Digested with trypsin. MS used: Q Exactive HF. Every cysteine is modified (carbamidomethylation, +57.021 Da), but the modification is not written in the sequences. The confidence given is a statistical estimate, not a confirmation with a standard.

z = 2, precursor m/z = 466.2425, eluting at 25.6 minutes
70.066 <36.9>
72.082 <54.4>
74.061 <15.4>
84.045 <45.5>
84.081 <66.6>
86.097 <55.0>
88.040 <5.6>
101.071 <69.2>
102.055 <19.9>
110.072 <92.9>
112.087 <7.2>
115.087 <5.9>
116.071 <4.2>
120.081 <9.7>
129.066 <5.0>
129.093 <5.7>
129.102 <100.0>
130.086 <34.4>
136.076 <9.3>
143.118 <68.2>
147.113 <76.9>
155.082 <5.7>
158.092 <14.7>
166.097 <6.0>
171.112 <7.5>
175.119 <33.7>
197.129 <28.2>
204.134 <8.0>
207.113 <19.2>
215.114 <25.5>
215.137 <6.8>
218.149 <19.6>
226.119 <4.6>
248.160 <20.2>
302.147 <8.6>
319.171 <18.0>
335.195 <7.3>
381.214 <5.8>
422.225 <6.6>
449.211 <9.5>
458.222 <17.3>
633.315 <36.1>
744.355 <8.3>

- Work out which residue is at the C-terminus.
  It is lysine (K).

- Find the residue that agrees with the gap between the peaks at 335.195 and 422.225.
  With a residue mass of 87.032, serine (S) matches the gap of 87.030.

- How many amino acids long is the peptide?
  9 residues in total.

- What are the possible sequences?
  AVQPNSSTK
Confidence: fairly high
Other possibilities: nothing close

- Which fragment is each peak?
  - 70.07: imm. P
- 72.08: imm. V
- 74.06: imm. T
- 84.05: imm. Q-17
- 84.08: imm. K-17
- 101.07: imm. Q
- 129.10: y1-18
- 130.09: y1-17
- 143.12: a2
- 147.11: y1
- 171.11: b2
- 248.16: y2
- 335.20: y3
- 422.23: y4
- 633.32: y6
- 744.36: y7-17

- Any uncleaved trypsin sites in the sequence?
  It has none.

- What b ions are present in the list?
  b2.